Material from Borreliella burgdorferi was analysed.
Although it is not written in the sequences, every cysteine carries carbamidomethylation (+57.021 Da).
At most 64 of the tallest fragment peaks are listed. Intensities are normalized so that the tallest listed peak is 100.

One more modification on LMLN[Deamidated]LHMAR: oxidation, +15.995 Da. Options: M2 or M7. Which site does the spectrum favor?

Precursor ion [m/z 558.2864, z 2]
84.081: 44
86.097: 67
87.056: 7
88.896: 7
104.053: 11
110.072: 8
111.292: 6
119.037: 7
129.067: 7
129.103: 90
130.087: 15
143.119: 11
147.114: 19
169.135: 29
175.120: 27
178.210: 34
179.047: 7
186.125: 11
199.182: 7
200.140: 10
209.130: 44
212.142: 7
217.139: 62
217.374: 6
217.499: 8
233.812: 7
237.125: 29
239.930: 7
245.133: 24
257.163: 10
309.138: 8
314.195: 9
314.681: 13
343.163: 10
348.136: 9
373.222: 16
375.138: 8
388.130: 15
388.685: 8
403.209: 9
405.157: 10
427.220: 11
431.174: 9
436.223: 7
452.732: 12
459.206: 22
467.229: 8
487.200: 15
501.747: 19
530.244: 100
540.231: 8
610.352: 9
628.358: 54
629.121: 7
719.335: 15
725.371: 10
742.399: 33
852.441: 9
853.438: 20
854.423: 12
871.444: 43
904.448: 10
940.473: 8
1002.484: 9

b2 at 245.133, y4 at 530.244 and y7 at 871.444 will fit M7 but will not fit M2. Assigned site M7: LMLN[Deamidated]LHM[Oxidation]AR.

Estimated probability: 98%
Identified fragments: 175.12 y1 +R | 530.24 y4 +HM[Oxidation]A | 871.44 y7 +LN[Deamidated]L | 436.22 y7^2+ | 1002.48 y8 +M | 501.75 y8^2+ | 245.13 b2 +LM | 854.42 y7-NH3 | 852.44 b7-H2O | 217.14 a2 | 86.10 L/I immonium | 104.05 M immonium | 110.07 H immonium